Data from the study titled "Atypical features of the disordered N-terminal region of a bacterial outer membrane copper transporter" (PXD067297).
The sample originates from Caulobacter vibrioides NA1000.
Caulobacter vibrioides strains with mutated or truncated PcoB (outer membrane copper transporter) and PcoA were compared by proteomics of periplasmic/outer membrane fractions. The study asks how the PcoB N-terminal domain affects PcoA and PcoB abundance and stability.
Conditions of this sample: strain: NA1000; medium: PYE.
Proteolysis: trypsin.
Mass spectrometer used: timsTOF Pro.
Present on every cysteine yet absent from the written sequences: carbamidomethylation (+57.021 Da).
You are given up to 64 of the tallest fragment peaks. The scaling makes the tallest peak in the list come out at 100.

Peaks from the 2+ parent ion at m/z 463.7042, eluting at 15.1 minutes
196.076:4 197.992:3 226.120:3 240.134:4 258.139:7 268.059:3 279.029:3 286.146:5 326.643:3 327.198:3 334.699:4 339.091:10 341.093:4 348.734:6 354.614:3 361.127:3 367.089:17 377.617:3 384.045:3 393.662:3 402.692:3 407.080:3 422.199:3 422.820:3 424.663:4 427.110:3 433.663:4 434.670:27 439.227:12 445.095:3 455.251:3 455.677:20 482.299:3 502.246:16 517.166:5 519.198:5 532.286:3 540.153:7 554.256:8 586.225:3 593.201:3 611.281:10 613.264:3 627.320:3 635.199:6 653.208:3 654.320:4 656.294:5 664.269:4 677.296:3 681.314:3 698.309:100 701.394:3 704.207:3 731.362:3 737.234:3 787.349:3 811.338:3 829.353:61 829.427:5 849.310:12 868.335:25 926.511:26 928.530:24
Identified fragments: {"439.227": "y3 +TYR", "554.256": "y4 +D", "611.281": "y5 +G", "698.309": "y6 +S", "829.353": "y7 +M", "422.199": "y3-NH3", "811.338": "y7-H2O"}
Proposed sequence: PMSGDTYR
Probability correct: 99%
Modified residues: none | Chemical formula: C38H59N11O14S | Precursor error: -2.7 ppm | Intensity explained: 36% | Cleavages seen: 5 of 7 | From protein: 30S ribosomal protein S1 (CCNA_03702, A0A0H3CCW5) | Residues whose order the peaks leave open: T6-R8